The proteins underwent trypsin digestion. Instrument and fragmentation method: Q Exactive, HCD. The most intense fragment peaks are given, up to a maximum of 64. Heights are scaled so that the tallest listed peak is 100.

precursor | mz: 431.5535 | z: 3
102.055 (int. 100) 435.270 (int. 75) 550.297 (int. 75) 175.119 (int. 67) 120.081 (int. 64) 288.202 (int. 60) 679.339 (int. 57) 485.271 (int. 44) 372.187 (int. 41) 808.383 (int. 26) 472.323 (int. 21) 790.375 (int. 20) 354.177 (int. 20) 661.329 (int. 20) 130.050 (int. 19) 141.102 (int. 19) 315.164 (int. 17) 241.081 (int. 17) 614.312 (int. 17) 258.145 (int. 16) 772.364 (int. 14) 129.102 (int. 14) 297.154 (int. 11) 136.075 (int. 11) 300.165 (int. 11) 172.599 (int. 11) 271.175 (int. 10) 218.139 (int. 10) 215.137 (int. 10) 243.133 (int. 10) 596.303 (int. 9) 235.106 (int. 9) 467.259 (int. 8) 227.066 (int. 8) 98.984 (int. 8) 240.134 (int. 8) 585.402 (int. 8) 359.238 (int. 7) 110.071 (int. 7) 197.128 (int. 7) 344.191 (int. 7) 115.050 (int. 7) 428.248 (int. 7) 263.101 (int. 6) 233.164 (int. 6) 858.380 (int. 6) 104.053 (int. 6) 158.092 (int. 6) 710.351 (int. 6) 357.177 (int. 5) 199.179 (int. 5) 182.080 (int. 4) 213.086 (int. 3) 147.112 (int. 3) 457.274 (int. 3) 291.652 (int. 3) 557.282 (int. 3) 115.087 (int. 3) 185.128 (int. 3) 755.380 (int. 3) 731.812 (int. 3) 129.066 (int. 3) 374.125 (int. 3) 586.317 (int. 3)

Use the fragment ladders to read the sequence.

Charge 3+ and m/z 431.5535 put the neutral mass of the precursor at 1291.639 Da.

From the C-terminus, the y series, with water plus one proton (19.018) as its origin:
y1 175.119: +156.101 = R
y2 288.202: +113.083 = L/I
y3 435.270: +147.068 = F
y4 550.297: +115.027 = D
y5 679.339: +129.042 = E
y6 808.383: +129.044 = E
What is left from the last y ion to MH+: 484.26 = residues not identified by this step

b series | from N-terminus | start H+ (1.007):
b(n) 372.187: +371.180 = residues not identified by this step
b(n) 485.271: +113.084 = L/I
b(n) 614.312: +129.041 = E
b(n) 858.380: +244.068 = tentatively D + E, order unknown
Last b -> MH+ - H2O (whole peptide): 416.26 = residues not identified by this step

Sequence with mass gaps: <371.180>LEEDFLR. L stands for leucine or isoleucine, which have the same mass.

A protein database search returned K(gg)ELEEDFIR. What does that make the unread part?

Gap 371.180 -> K(gg)E (371.180)
Whole peptide: calculated 1291.641 Da, measured 1291.639.

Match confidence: very high
Explained peaks:
  102.055 imm E
  435.270 y3
  550.297 y4
  175.119 y1
  120.081 imm F
  288.202 y2
  679.339 y5
  485.271 b3
  372.187 b2
  808.383 y6
  790.375 y6-H2O
  354.177 b2-H2O
  661.329 y5-H2O
  614.312 b4
  271.175 y2-NH3
  218.139 y3 2+
  215.137 int EL-CO
  243.133 int EL
  596.303 b4-H2O
  235.106 int DF-CO
  467.259 b3-H2O
  344.191 a2
  263.101 int DF
  858.380 b6
  158.092 y1-NH3
  457.274 a3
  586.317 a4